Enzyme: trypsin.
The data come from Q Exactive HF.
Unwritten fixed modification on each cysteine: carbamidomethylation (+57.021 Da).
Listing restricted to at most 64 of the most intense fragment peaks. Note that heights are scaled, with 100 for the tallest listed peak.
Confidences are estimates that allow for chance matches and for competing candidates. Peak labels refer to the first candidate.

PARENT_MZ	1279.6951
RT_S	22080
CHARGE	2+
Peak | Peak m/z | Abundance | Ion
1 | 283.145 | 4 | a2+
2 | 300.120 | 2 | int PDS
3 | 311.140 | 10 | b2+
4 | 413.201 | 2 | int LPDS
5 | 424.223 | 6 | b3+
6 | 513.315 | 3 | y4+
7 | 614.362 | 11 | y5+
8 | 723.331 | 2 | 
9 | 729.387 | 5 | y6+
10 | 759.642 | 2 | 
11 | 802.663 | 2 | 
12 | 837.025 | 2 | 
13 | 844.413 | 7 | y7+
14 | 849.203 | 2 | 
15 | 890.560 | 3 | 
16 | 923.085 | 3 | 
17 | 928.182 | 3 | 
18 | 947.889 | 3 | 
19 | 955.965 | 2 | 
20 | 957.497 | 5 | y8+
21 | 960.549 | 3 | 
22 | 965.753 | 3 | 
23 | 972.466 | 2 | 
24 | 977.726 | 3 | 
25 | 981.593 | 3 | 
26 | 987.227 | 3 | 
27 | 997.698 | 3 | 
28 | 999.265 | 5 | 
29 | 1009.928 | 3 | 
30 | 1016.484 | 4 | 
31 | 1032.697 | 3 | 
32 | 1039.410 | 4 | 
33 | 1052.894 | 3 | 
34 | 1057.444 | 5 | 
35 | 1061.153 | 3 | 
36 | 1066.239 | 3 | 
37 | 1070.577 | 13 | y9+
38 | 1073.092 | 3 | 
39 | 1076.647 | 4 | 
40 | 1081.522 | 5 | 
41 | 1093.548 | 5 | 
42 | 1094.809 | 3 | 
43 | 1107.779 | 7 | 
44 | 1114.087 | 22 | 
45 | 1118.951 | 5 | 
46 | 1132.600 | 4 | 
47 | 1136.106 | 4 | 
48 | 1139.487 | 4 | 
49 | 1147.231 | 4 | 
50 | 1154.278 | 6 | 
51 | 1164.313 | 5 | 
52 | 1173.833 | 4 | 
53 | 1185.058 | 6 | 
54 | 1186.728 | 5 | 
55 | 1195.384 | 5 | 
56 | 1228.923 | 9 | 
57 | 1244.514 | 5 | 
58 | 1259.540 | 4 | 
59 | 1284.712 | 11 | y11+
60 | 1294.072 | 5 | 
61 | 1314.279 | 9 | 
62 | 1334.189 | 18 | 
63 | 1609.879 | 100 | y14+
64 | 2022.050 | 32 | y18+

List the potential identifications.
YFILPDSLPLDTLLIDDTPLQR, confident